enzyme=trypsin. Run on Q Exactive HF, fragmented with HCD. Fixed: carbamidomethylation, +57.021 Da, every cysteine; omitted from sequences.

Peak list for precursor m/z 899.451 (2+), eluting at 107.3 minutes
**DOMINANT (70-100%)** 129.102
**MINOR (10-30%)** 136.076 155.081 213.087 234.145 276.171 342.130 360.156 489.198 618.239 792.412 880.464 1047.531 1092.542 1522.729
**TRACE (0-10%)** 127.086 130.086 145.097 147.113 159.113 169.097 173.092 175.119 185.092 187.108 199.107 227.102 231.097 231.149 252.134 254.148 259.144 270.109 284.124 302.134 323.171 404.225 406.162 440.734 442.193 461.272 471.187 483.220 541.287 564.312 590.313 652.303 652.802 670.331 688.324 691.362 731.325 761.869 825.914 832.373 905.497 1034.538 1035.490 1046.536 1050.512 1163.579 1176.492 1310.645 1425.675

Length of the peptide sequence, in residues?
Residues: 15.

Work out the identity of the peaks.
129.10 y1-H2O, 130.09 y1-NH3, 147.11 y1, 234.15 y2, 259.14 b2-NH3, 276.17 b2, 360.16 int(PDF), 406.16 int(FEE), 461.27 y4, 489.20 int(PDFE), 590.31 y5, 618.24 int(PDFEE), 691.36 y6, 731.33 int(PDFEEI), 761.87 y13++, 792.41 y7, 825.91 y14++, 905.50 y8, 1034.54 y9, 1163.58 y10, 1310.65 y11, 1425.68 y12, 1522.73 y13

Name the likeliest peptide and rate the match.
FKPDFEEITTENISK (prob. 99%)

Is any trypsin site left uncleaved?
The peptide contains none.

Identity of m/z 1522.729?
The signal at m/z 1522.729 is annotated y13: the last 13 residues (PDFEEITTENISK), charge 1+.